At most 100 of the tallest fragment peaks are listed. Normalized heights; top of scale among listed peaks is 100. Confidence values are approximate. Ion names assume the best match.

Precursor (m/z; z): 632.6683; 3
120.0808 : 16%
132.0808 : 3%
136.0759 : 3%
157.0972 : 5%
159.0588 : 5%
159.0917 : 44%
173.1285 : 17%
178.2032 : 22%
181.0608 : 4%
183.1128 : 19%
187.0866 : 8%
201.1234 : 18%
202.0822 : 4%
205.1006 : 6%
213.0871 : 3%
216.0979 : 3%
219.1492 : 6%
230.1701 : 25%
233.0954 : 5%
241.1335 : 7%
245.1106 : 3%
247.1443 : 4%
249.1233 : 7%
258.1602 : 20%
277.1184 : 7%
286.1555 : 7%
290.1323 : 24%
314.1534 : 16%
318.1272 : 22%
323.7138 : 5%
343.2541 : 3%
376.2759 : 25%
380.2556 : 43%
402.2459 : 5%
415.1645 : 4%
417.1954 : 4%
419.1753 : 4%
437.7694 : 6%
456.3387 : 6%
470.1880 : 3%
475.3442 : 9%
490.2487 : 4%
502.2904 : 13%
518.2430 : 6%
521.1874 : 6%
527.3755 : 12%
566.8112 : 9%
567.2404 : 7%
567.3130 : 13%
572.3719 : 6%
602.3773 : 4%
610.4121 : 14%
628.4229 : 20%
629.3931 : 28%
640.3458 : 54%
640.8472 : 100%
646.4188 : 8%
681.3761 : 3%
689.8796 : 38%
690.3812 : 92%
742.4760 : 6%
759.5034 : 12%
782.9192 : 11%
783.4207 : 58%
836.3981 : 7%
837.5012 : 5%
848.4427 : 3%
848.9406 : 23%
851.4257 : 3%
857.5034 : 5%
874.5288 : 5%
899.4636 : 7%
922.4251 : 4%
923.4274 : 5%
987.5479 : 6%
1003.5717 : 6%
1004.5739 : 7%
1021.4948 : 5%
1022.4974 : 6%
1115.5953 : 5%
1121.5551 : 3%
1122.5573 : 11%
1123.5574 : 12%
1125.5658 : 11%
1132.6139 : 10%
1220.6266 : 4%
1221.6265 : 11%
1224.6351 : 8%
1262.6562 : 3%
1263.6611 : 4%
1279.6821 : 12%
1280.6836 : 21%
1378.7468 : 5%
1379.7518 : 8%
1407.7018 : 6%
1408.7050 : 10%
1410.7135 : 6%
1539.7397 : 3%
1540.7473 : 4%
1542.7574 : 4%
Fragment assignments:
y1: 376.2759
y4: 646.4188
y4 2+: 323.7138
y5: 759.5034
y5 2+: 380.2556
y6: 874.5288
y6 2+: 437.7694
y7: 1003.5717
y7 2+: 502.2904
y8: 1132.6139
y8 2+: 566.8112
y9: 1279.6821
y9 2+: 640.3458
y10: 1378.7468
y10 2+: 689.8796
y11 2+: 782.9192
y12 2+: 848.4427
b2: 201.1234
b4: 518.2430
y3-NH3: 572.3719
y4-NH3: 629.3931
y5-NH3: 742.4760
y6-NH3: 857.5034
y8-NH3: 1115.5953
y9-NH3: 1262.6562
b2-H2O: 183.1128
b3-H2O: 314.1534
a2: 173.1285
a4: 490.2487
MWV internal: 417.1954
TMW internal: 419.1753
FEED internal: 521.1874
immonium F: 120.0808
immonium W: 159.0917
whole tag: 230.1701
y7 13C: 1004.5739
y9-NH3 13C: 1263.6611
Proposed peptides:
1. VTMWVFEEDIGGRK(+229.16) 99%
Chemical formula: C83[13C]4H135N20[15N]O24S
Protein: Glycerol-3-phosphate dehydrogenase [NAD(+)], cytoplasmic (Gpd1, P13707)
Taxon: Mus musculus
Measured neutral mass: 1894.983 Da
Residues whose order the peaks leave open: V1-T2, G11-R13

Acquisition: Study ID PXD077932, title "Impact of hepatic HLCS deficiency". The origin of the sample is Mus musculus. Recorded for this sample: run type: fraction series; material: liver; genotype: Hlcs floxed; time: 24 h fasted; tmt mix: eGFP-injected control and iCre-injected Hlcs liver knockout; fraction: 2. The proteins underwent trypsin digestion. Acquired on Orbitrap Fusion Lumos with HCD.